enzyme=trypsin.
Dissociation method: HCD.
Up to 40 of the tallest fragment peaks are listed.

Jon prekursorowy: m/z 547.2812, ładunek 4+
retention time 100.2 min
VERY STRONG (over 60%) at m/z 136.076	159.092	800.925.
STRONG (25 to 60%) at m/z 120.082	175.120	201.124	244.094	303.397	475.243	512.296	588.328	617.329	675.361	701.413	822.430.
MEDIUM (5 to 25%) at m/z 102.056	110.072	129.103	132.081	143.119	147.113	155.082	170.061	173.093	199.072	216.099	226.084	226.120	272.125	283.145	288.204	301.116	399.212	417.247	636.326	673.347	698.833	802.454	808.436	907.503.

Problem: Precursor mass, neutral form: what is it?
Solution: From (m/z − 1.00728) × 4 we get 2185.096 Da.

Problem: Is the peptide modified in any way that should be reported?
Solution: None.

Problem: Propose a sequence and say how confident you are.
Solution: NEGVWPNRPGNYTLLYHR
Confidence: confident

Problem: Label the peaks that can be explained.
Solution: {"102.056": "immonium E", "110.072": "immonium H", "136.076": "immonium Y", "155.082": "internal-PG", "159.092": "immonium W", "175.120": "y1", "216.099": "a2", "226.084": "b2-H2O", "244.094": "b2", "301.116": "b3", "475.243": "y3", "588.328": "y4", "617.329": "y10++", "636.326": "internal-PNRPGN", "701.413": "y5", "800.925": "y13++", "802.454": "y6"}